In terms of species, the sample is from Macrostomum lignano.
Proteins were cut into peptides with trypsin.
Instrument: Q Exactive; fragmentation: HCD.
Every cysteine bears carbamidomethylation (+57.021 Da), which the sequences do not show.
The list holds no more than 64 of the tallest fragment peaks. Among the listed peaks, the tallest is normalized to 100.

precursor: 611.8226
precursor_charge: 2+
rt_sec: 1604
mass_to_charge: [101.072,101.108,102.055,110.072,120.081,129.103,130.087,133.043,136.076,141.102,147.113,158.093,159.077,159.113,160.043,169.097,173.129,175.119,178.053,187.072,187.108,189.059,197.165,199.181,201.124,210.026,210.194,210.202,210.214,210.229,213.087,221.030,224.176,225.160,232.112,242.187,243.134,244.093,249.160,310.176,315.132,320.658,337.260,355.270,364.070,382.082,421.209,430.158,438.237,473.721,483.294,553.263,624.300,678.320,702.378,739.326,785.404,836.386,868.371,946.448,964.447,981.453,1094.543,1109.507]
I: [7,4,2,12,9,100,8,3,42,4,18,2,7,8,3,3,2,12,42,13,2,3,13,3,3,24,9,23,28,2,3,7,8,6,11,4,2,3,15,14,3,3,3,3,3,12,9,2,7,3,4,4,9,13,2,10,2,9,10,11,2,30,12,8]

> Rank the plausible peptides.
KLLEDADQYK, 99%

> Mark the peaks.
[(147.113, "y1"), (310.176, "y2"), (438.237, "y3"), (553.263, "y4"), (624.300, "y5"), (739.326, "y6"), (868.371, "y7"), (981.453, "y8"), (1094.543, "y9"), (242.187, "b2"), (355.270, "b3"), (785.404, "b7"), (129.103, "y1-H2O"), (130.087, "y1-NH3"), (421.209, "y3-NH3"), (224.176, "b2-H2O"), (225.160, "b2-NH3"), (337.260, "b3-H2O"), (101.108, "a1"), (315.132, "int ADQ"), (430.158, "int DADQ"), (101.072, "immonium Q"), (102.055, "immonium E"), (136.076, "immonium Y")]

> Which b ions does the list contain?
b2, b3 and b7.

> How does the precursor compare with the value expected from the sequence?
Theoretical m/z = 611.8193, thus error = +5.3 ppm.

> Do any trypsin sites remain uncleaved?
1 found, after K1.

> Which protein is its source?
IF rod domain-containing protein (BOX15_Mlig002432g2, A0A267DRI3), residues 166 to 175; the same sequence is also encoded elsewhere (other genes: 3).